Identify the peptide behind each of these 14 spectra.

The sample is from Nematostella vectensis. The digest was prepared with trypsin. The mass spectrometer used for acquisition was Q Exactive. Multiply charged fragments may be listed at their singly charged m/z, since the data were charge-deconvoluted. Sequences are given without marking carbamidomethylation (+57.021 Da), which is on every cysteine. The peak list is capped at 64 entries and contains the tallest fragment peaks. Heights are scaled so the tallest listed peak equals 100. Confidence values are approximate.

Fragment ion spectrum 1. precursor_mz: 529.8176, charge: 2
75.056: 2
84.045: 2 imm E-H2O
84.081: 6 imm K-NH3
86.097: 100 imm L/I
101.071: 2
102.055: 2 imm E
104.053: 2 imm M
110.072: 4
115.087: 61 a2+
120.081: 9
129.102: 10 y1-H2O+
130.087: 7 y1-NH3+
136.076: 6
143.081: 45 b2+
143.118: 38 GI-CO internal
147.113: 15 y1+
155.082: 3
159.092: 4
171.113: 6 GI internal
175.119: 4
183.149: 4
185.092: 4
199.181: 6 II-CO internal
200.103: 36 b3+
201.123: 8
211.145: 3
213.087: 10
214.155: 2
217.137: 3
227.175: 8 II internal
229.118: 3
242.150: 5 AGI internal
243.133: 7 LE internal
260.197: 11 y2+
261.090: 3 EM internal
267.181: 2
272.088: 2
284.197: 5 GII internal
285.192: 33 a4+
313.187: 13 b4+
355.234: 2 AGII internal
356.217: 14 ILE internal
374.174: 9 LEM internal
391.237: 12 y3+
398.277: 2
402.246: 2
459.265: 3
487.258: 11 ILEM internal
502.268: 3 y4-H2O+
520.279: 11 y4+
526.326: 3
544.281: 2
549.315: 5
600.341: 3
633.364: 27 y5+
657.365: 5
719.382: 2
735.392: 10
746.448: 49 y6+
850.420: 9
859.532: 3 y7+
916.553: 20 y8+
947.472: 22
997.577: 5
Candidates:
1. AAGIILEMIK (prob. 99%)

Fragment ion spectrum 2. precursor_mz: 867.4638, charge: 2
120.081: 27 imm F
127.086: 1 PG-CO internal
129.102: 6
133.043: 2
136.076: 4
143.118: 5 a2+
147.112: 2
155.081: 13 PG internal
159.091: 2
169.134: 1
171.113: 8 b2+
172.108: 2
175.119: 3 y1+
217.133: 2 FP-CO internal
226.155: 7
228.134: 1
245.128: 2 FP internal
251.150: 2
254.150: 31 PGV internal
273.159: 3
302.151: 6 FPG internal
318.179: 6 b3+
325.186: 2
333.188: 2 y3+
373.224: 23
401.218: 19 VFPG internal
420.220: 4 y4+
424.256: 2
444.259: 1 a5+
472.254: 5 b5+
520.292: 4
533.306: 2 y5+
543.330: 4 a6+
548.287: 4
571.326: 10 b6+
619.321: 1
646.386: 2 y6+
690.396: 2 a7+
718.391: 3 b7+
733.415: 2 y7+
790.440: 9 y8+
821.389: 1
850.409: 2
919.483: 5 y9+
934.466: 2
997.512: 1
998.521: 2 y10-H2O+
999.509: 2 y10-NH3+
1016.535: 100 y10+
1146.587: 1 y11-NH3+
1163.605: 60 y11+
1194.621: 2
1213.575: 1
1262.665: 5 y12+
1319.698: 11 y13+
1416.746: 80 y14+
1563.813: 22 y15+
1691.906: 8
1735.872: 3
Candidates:
1. AVFPGVFPEGSILSASR (prob. 99%)
Protein match: Phospholipase A-2-activating protein (NEMVEDRAFT_v1g170954, A7SIH5)
Residues: 18-34

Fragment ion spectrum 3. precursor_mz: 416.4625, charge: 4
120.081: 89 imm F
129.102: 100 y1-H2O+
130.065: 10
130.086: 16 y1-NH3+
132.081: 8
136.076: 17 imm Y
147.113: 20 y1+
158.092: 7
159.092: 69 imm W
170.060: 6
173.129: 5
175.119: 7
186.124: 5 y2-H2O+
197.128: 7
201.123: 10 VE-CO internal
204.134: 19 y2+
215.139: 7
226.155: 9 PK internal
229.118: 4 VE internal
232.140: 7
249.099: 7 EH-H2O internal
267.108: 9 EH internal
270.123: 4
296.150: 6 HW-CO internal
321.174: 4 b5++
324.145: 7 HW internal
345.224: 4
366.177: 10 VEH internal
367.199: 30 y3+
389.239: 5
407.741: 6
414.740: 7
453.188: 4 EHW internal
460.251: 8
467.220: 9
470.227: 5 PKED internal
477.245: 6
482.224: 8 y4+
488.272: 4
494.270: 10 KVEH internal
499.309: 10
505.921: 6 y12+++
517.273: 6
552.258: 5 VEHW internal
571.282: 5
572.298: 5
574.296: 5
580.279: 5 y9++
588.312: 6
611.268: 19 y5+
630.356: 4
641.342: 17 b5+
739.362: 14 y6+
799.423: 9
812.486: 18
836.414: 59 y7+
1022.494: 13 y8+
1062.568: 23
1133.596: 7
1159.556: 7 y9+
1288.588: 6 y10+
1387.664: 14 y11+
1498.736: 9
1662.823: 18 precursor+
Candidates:
1. FKVEHWPKEDYGK (prob. 99%)
Protein match: Gelsolin-like domain-containing protein (NEMVEDRAFT_v1g98476, A7RZ88)
Residues: 56-68

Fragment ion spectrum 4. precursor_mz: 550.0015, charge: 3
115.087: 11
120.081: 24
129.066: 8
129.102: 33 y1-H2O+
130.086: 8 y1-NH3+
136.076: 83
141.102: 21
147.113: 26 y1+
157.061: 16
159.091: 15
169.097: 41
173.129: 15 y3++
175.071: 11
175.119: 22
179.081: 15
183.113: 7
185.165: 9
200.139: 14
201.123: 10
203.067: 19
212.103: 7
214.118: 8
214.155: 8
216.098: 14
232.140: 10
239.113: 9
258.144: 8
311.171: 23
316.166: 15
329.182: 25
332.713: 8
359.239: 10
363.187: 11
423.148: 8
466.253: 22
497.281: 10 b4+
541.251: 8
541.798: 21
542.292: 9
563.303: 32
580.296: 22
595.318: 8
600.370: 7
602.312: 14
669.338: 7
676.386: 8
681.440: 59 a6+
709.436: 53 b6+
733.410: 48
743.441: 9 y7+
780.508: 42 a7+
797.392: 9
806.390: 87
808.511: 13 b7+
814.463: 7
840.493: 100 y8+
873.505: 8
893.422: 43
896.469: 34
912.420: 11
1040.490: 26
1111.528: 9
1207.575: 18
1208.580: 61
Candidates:
1. RKPDLVVPNGLNVVK (prob. 90%)
Protein match: Glycogen [starch] synthase (NEMVEDRAFT_v1g164483, A7RZD4)
Residues: 262-276

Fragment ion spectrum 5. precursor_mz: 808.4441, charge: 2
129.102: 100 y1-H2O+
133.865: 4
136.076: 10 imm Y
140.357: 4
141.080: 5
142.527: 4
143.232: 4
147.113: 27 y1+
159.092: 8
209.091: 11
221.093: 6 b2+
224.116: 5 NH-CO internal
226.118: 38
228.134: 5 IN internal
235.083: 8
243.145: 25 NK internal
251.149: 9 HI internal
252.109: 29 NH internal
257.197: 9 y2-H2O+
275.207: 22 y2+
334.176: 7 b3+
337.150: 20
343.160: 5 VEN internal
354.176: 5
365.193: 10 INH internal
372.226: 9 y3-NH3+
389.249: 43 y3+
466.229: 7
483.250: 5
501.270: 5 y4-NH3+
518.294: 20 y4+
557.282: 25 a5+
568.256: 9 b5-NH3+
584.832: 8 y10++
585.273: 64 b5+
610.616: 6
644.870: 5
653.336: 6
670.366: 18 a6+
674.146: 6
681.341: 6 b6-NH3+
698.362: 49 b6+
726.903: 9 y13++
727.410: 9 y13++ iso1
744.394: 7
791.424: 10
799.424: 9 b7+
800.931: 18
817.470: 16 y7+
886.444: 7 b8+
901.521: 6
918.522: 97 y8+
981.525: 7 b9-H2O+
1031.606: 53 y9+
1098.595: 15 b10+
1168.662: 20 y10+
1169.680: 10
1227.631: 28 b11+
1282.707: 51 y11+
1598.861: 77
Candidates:
1. YGINHITSLVENKK (prob. 99%)
Protein match: 60S ribosomal protein L7a (NEMVEDRAFT_v1g236492, A7RN14)
Residues: 138-151

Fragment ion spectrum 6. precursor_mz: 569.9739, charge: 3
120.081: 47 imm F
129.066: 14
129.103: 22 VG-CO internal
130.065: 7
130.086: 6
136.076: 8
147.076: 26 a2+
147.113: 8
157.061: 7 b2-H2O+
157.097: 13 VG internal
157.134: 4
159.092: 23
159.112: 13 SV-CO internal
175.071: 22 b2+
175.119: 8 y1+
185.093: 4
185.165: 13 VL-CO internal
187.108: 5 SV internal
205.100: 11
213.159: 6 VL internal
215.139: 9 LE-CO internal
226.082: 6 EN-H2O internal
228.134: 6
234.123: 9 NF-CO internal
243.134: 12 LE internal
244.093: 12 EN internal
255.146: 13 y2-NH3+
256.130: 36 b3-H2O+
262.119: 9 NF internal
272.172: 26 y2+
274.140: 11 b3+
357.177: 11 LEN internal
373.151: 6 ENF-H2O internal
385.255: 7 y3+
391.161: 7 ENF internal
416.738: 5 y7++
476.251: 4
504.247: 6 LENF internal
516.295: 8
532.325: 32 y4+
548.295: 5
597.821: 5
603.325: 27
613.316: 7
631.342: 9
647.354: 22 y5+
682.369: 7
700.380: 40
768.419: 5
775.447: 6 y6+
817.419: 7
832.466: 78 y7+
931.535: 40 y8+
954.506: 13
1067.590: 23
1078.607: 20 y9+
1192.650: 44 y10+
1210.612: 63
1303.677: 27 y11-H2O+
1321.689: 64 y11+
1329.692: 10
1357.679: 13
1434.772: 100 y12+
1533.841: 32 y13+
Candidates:
1. SSVLENFVGKDFLPR (prob. 99%)
Protein match: dynamin GTPase (NEMVEDRAFT_v1g174867, A7SVT4)
Residues: 45-59

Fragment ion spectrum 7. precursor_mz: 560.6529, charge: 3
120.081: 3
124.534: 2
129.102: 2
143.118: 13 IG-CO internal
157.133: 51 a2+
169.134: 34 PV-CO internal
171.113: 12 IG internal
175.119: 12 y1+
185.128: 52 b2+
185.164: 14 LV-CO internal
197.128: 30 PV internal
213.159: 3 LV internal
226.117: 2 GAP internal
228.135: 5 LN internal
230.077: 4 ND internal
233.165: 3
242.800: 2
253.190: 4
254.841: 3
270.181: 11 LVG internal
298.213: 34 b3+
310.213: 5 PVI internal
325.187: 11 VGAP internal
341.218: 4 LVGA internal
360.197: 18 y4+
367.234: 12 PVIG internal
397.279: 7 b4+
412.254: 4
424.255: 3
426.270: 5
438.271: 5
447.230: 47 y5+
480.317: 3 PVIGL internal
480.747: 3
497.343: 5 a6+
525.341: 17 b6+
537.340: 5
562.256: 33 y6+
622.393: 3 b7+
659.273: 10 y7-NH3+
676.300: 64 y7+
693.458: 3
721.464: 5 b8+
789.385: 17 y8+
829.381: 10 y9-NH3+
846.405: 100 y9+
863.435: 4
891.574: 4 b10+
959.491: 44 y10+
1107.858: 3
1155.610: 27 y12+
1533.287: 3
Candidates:
1. ALLVGAPVIGLNDSGGAR (prob. 99%)
Protein match: Propionyl-CoA carboxylase beta chain, mitochondrial (NEMVEDRAFT_v1g188859, A7SED5)
Residues: 156-173

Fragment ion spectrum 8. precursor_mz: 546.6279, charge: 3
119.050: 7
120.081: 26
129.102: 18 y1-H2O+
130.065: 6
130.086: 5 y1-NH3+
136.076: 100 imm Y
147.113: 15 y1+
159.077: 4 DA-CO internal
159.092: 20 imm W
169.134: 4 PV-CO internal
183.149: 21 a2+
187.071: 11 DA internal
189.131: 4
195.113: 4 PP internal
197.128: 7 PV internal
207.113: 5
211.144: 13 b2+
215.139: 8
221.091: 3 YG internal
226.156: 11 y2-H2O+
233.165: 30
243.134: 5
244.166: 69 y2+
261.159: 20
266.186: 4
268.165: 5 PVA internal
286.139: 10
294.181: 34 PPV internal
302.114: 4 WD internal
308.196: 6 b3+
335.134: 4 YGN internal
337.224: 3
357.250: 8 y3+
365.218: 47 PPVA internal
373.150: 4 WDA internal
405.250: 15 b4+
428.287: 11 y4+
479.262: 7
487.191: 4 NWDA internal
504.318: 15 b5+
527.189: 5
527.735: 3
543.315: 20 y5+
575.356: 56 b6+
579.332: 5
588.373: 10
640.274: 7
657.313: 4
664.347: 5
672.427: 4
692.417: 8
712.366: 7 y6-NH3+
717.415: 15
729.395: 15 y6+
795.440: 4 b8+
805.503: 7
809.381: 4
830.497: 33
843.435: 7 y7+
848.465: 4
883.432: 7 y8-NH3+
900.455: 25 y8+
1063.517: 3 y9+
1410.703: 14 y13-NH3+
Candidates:
1. PLPPVAYGNWDALPK (prob. 99%)
Protein match: phosphoenolpyruvate carboxykinase (GTP) (NEMVEDRAFT_v1g166166, A7S416)
Residues: 2-16

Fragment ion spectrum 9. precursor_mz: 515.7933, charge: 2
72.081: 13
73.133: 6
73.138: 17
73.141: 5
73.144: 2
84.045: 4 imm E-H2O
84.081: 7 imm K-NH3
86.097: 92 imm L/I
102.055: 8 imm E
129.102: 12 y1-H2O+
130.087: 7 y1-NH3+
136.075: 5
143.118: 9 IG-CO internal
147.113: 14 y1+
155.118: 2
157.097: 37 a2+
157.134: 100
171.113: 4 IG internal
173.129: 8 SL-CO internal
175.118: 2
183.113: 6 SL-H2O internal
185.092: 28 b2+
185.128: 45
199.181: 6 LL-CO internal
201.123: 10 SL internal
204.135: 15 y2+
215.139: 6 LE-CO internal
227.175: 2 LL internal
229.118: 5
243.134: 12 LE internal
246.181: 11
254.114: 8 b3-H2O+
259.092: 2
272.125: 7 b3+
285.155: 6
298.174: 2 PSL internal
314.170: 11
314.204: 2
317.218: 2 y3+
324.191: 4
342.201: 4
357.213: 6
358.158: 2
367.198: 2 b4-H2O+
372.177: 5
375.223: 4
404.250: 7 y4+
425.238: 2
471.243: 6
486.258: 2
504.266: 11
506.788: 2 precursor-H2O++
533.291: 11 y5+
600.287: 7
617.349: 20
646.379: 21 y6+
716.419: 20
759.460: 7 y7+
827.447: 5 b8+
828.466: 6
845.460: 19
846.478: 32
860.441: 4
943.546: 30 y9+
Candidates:
1. SPSLLESIGK (prob. 99%)

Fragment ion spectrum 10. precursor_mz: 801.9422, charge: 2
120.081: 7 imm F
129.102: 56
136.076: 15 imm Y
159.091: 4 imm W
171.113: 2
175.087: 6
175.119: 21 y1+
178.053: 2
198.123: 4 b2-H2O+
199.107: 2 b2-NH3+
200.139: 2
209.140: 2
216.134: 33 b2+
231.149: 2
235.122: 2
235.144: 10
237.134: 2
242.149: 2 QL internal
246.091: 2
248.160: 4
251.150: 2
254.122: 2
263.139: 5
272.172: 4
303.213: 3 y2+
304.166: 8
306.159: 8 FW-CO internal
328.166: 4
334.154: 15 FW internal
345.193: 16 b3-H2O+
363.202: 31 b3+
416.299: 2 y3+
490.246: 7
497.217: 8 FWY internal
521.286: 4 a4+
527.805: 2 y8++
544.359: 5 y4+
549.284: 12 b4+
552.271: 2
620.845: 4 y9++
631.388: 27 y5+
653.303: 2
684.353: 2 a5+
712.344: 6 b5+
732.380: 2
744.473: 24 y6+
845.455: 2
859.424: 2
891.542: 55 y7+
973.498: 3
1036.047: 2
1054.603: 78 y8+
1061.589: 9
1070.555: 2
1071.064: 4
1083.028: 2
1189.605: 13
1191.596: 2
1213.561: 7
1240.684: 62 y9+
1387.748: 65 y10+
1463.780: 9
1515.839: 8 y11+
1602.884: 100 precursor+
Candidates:
1. SKFWYFISQLKR (prob. 99%)
Protein match: 60S ribosomal protein L18a (NEMVEDRAFT_v1g163400, A7RW50)
Residues: 42-53

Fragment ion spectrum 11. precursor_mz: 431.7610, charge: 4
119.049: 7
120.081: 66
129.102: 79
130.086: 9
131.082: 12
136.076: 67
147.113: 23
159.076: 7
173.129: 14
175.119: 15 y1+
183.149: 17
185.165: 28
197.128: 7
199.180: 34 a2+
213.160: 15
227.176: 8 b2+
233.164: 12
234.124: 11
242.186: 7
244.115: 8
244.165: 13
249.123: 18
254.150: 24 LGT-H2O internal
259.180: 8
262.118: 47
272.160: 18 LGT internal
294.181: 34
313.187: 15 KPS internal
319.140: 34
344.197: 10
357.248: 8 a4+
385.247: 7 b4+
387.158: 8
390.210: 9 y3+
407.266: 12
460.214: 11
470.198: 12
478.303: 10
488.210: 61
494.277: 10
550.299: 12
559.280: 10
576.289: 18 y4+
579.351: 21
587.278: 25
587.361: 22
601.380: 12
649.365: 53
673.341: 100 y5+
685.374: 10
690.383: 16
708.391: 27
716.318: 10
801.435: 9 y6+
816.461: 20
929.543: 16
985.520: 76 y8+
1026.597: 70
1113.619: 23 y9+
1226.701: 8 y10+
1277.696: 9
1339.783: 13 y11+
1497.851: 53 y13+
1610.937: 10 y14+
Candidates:
1. LLGTLLKPSKPWNTR (prob. 99%)
Protein match: Bifunctional coenzyme A synthase (NEMVEDRAFT_v1g246895, A7SR85)
Residues: 295-309

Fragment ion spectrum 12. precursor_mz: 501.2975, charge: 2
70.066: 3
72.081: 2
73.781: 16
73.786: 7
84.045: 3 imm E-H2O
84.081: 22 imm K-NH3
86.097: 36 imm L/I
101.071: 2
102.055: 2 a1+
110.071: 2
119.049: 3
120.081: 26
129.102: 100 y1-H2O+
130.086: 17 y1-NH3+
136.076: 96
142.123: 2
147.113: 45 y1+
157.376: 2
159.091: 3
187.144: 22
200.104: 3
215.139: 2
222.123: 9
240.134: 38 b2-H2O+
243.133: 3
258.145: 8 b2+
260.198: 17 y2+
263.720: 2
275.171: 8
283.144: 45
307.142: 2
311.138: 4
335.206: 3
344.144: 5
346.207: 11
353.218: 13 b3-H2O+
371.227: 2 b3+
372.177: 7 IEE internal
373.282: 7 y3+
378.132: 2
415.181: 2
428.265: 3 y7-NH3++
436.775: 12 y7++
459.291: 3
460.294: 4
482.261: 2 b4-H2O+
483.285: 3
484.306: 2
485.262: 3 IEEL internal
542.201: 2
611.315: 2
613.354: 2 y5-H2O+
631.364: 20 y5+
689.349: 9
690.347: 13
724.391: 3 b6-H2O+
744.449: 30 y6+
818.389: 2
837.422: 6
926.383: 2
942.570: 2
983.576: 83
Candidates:
1. EKIEELLK (prob. 98%)

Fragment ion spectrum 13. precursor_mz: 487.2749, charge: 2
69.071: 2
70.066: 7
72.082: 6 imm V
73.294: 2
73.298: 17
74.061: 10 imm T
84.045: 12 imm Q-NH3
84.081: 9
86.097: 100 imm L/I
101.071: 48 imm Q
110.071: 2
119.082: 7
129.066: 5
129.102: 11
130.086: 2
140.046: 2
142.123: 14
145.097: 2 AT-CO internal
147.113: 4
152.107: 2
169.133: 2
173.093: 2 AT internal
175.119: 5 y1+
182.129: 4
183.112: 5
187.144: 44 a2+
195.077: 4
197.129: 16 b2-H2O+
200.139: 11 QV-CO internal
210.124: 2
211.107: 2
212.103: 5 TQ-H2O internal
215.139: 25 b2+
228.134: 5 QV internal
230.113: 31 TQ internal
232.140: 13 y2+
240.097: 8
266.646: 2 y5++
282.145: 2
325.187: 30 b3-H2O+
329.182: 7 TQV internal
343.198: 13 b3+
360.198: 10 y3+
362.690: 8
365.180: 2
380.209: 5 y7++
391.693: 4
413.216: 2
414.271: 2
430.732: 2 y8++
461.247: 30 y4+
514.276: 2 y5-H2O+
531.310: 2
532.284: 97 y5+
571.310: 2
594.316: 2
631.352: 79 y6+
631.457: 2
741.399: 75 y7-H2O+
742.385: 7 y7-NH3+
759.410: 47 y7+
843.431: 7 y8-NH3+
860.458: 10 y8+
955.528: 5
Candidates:
1. ITQVATQGR (prob. 99%)
Protein match: Uncharacterized protein (NEMVEDRAFT_v1g247592, A7SV43)
Residues: 89-97

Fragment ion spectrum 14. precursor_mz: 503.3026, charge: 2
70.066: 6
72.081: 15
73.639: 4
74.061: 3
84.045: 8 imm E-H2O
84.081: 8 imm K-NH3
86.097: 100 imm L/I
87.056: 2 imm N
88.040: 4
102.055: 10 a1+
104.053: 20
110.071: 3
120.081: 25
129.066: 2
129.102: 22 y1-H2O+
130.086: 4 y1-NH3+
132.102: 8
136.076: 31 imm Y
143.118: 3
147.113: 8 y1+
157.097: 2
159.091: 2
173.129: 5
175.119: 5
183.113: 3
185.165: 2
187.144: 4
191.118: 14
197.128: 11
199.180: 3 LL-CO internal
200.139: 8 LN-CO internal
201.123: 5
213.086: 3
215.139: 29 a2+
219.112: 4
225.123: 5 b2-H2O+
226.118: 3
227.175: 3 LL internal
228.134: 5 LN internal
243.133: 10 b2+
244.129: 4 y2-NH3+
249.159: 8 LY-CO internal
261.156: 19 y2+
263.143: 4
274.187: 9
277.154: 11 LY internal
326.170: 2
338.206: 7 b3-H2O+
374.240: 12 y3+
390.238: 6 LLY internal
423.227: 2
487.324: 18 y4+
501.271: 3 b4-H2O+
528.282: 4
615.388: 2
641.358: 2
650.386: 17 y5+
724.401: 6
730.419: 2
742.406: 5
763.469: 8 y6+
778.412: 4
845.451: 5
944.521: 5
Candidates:
1. ELLYLLNK (prob. 99%)
Protein match: Hypoxia up-regulated protein 1 (NEMVEDRAFT_v1g172038, A7SM46)
Residues: 912-919